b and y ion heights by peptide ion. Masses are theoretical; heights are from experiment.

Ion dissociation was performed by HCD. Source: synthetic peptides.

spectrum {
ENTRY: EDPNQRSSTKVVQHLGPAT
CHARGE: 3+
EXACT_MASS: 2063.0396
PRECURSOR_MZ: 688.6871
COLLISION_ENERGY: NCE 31
peak_mz | Int. | Ion
----- | ----- | -----
1049.610 | 8 | y10
1015.444 | 42 | b9
972.998 | 8 | b18++
921.515 | 42 | y9
914.396 | 25 | b8
888.953 | 67 | b16++
860.442 | 92 | b15++
827.364 | 17 | b7
822.447 | 42 | y8
803.900 | 100 | b14++
740.332 | 25 | b6
735.371 | 42 | b13++
723.378 | 17 | y7
621.807 | 42 | b11++
595.320 | 33 | y6
525.309 | 8 | y10++
458.261 | 25 | y5
414.186 | 17 | b7++
370.670 | 25 | b6++
345.177 | 83 | y4
288.155 | 75 | y3
120.066 | 17 | y1
}

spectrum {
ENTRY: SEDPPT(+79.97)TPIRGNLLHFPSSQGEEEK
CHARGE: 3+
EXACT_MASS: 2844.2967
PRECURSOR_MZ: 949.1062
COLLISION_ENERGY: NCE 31
peak_mz | Int. | Ion
----- | ----- | -----
1274.565 | 11 | y11
1257.605 | 8 | y22++
1209.078 | 14 | y21++
1137.506 | 28 | y10
1019.521 | 27 | y18++
990.437 | 100 | y9
928.441 | 5 | b16++
914.453 | 8 | y16++
854.906 | 14 | b15++
836.402 | 5 | y15++
729.835 | 3 | b13++
637.786 | 10 | y11++
591.262 | 7 | y5
569.257 | 4 | y10++
526.214 | 3 | b5
429.162 | 4 | b4
405.198 | 4 | y3
332.109 | 14 | b3
276.155 | 8 | y2
217.082 | 8 | b2
147.113 | 8 | y1
}

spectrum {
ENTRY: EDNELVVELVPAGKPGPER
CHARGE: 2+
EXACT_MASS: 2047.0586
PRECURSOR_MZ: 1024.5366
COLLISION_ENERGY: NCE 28
peak_mz | Int. | Ion
----- | ----- | -----
1560.911 | 1 | y15
1447.827 | 10 | y14
1348.758 | 27 | y13
1249.690 | 23 | y12
1140.578 | 9 | b10
1120.647 | 16 | y11
1041.510 | 17 | b9
1007.563 | 26 | y10
960.015 | 1 | y18++
928.426 | 12 | b8
908.495 | 100 | y9
902.502 | 8 | y17++
845.480 | 1 | y16++
811.442 | 1 | y8
799.383 | 8 | b7
780.959 | 5 | y15++
740.405 | 3 | y7
724.417 | 5 | y14++
700.315 | 16 | b6
674.883 | 3 | y13++
601.246 | 13 | b5
555.289 | 22 | y5
488.162 | 10 | b4
359.120 | 4 | b3
175.119 | 2 | y1
}

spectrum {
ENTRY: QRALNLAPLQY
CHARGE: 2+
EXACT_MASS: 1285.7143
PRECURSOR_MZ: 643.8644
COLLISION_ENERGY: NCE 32
peak_mz | Int. | Ion
----- | ----- | -----
1105.648 | 3 | b10
977.589 | 21 | b9
767.452 | 100 | b7
696.415 | 15 | b6
591.314 | 3 | y5
583.331 | 8 | b5
520.277 | 19 | y4
469.288 | 2 | b4
432.756 | 4 | b8++
423.224 | 2 | y3
384.230 | 5 | b7++
348.711 | 7 | b6++
310.140 | 14 | y2
285.167 | 1 | b2
182.081 | 6 | y1
}

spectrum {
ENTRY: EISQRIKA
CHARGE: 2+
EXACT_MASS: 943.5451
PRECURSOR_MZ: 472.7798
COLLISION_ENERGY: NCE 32
peak_mz | Int. | Ion
----- | ----- | -----
815.510 | 4 | y7
727.410 | 5 | b6
702.426 | 100 | y6
615.394 | 9 | y5
487.335 | 8 | y4
428.256 | 11 | b7++
408.259 | 4 | y7++
351.716 | 9 | y6++
243.134 | 6 | b2
218.150 | 9 | y2
}